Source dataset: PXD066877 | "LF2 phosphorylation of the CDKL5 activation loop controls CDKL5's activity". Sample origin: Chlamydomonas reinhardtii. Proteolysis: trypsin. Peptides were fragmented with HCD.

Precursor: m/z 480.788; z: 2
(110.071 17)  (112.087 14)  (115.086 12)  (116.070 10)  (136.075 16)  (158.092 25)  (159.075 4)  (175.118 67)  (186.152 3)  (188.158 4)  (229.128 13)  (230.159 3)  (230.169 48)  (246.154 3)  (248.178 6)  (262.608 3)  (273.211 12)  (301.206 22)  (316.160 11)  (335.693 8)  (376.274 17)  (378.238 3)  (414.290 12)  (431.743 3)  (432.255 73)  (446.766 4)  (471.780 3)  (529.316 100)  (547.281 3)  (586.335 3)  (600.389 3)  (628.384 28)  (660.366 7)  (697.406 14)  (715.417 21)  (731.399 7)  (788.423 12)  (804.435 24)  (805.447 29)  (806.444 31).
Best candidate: (+229.16)-AIDVSAR, 0.50 / (+229.16)-ALDVSAR, 0.50
Measured neutral mass: 959.561 Da
Assignments, taking the likeliest candidate: 112.087 is Imm-R-NH3; 158.092 is y1-NH3; 159.075 is int SA; 175.118 is y1; 229.128 is y2-NH3; 230.169 is tag ion; 246.154 is y2; 273.211 is a1; 301.206 is b1; 316.160 is y3-NH3; 414.290 is b2; 432.255 is y4; 471.780 is precursor-H2O 2+; 529.316 is b3; 547.281 is y5; 600.389 is a4; 628.384 is b4; 660.366 is y6; 697.406 is b5-H2O; 715.417 is b5